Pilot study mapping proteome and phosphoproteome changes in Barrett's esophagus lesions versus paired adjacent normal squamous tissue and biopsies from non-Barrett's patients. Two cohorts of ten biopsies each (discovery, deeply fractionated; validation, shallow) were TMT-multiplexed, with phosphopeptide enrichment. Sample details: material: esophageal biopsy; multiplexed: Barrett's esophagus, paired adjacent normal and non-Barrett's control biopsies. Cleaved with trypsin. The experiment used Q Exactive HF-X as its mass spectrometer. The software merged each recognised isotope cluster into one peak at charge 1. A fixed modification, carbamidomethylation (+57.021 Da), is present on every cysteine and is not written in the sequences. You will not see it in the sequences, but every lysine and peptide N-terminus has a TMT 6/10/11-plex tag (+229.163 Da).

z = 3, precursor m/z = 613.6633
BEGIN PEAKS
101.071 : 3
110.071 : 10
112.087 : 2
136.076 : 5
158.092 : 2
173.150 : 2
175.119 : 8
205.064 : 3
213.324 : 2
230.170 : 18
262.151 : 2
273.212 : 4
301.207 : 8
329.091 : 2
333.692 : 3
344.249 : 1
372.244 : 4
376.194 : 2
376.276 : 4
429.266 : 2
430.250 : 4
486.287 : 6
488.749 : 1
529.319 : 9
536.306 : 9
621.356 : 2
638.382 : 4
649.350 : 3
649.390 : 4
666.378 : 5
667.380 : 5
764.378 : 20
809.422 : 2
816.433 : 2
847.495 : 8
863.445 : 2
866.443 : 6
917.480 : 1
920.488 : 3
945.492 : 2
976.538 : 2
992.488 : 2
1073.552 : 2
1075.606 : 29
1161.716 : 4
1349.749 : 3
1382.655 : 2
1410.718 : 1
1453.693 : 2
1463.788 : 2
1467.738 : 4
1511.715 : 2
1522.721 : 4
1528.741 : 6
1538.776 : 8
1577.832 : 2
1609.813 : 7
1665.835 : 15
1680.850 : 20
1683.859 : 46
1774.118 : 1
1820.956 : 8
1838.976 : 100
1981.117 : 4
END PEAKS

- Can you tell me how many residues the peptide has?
  13 residues.

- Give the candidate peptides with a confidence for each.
  AAGGYDVEKNNSR [confident, 99%]

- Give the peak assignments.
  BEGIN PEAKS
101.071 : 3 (unassigned)
110.071 : 10 (unassigned)
112.087 : 2 (imm. R-NH3)
136.076 : 5 (imm. Y)
158.092 : 2 (y1-NH3)
173.150 : 2 (unassigned)
175.119 : 8 (y1)
205.064 : 3 (unassigned)
213.324 : 2 (unassigned)
230.170 : 18 (tag ion)
262.151 : 2 (y2)
273.212 : 4 (a1)
301.207 : 8 (b1)
329.091 : 2 (unassigned)
333.692 : 3 (unassigned)
344.249 : 1 (a2)
372.244 : 4 (b2)
376.194 : 2 (y3)
376.276 : 4 (unassigned)
429.266 : 2 (b3)
430.250 : 4 (unassigned)
486.287 : 6 (b4)
488.749 : 1 (unassigned)
529.319 : 9 (unassigned)
536.306 : 9 (unassigned)
621.356 : 2 (a5)
638.382 : 4 (unassigned)
649.350 : 3 (b5)
649.390 : 4 (unassigned)
666.378 : 5 (b9-H2O^2)
667.380 : 5 (unassigned)
764.378 : 20 (b6)
809.422 : 2 (unassigned)
816.433 : 2 (unassigned)
847.495 : 8 (y5)
863.445 : 2 (b7)
866.443 : 6 (unassigned)
917.480 : 1 (unassigned)
920.488 : 3 (unassigned)
945.492 : 2 (unassigned)
976.538 : 2 (y6)
992.488 : 2 (b8)
1073.552 : 2 (unassigned)
1075.606 : 29 (y7)
1161.716 : 4 (unassigned)
1349.749 : 3 (b9)
1382.655 : 2 (unassigned)
1410.718 : 1 (y10)
1453.693 : 2 (unassigned)
1463.788 : 2 (b10)
1467.738 : 4 (y11)
1511.715 : 2 (unassigned)
1522.721 : 4 (unassigned)
1528.741 : 6 (unassigned)
1538.776 : 8 (y12)
1577.832 : 2 (b11)
1609.813 : 7 (unassigned)
1665.835 : 15 (unassigned)
1680.850 : 20 (unassigned)
1683.859 : 46 (unassigned)
1774.118 : 1 (unassigned)
1820.956 : 8 (unassigned)
1838.976 : 100 (precursor)
1981.117 : 4 (unassigned)
END PEAKS